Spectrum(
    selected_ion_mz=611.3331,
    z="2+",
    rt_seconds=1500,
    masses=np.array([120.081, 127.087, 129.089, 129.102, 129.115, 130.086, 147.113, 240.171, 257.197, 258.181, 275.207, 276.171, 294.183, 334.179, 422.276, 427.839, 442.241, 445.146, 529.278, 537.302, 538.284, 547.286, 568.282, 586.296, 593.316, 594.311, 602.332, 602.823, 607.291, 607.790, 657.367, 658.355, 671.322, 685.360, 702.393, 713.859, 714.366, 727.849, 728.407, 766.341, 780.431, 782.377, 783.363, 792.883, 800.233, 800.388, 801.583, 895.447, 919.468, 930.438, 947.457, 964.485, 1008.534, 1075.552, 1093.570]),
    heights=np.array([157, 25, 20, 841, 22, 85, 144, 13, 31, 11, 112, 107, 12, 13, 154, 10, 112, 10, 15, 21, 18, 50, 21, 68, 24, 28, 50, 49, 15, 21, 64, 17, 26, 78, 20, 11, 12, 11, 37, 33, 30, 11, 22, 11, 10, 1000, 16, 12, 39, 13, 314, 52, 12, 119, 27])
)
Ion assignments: 120.081 [imm(F)] | 129.102 [y1-H2O] | 129.115 [imm(R)] | 130.086 [y1-NH3] | 147.113 [y1] | 257.197 [y2-H2O] | 258.181 [y2-NH3] | 275.207 [y2] | 276.171 [int. FK] | 334.179 [b6-H2O(2+)] | 422.276 [y3] | 442.241 [b3] | 529.278 [b9-H2O(2+)] | 537.302 [y4] | 538.284 [b9(2+)] | 568.282 [b5-H2O] | 586.296 [b5] | 602.332 [p-H2O(2+)] | 602.823 [p-NH3(2+)] | 657.367 [a6] | 685.360 [b6] | 780.431 [y7] | 782.377 [b7-H2O] | 783.363 [b7-NH3] | 800.388 [b7] | 895.447 [y8] | 930.438 [b8-NH3] | 947.457 [b8] | 1008.534 [y9] | 1075.552 [b9]
Putative peptide: [Carbamidomethyl]-RLDGSVDFKK
Probability correct: 85%
PTMs: carbamidomethylation on the N-terminus
Elemental formula: C53H88N16O17
Calculated mass: 1220.6513 Da
Matched intensity: 87%
Cleavages seen: 8 of 9
Protein's organism: Homo sapiens
Neutral mass: 1220.652 Da
Order not shown by the fragments: G4-S5

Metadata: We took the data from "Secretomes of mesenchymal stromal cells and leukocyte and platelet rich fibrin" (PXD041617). Source organism: Homo sapiens. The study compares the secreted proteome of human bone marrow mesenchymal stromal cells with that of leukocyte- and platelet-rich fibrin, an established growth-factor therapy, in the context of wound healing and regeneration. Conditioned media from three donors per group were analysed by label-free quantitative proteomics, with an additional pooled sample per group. The proteins had been digested by trypsin. The mass spectrometer used was LTQ Orbitrap Elite, with HCD as the fragmentation method.